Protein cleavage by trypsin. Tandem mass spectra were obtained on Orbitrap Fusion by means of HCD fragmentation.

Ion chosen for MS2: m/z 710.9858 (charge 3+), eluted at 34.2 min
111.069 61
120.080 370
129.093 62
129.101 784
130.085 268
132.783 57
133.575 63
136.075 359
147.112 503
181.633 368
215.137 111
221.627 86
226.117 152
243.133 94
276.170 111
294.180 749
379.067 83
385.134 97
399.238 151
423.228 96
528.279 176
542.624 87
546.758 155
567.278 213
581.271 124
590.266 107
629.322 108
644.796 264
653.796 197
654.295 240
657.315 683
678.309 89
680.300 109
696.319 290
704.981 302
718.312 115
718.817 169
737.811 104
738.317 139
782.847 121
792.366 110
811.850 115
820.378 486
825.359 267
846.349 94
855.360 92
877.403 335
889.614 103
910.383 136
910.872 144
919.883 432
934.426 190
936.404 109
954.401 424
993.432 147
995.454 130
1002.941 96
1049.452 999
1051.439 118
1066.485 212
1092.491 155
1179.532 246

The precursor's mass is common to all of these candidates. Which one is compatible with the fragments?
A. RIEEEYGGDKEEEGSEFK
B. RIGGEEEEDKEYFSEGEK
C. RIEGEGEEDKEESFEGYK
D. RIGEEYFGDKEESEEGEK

Pick A, RIEEEYGGDKEEEGSEFK. Matching the b and y ions to the spectrum gives 18 for A, 3 for B, 2 for C and 1 for D.

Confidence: 99%
Fragment ions: 120.080: immonium F, 129.101: y1-H2O, 130.085: y1-NH3, 136.075: immonium Y, 147.112: y1, 215.137: internal IE-CO, 243.133: internal IE, 276.170: y2-H2O, 294.180: y2, 399.238: b3, 423.228: y3, 528.279: b4, 567.278: y5, 590.266: y10-H2O²⁺, 629.322: a5, 644.796: b11-H2O²⁺, 653.796: b11²⁺, 654.295: b11²⁺+i, 657.315: b5, 678.309: y6-H2O, 696.319: y6, 704.981: prec-H2O³⁺, 718.312: b12²⁺, 718.817: b12²⁺+i, 737.811: y13²⁺, 738.317: y13²⁺+i, 782.847: b13²⁺, 820.378: b6, 825.359: y7, 846.349: b15-NH3²⁺, 877.403: b7, 910.383: b16-H2O²⁺, 910.872: b16-NH3²⁺, 934.426: b8, 936.404: y8-H2O, 954.401: y8, 1049.452: b9, 1179.532: y10-H2O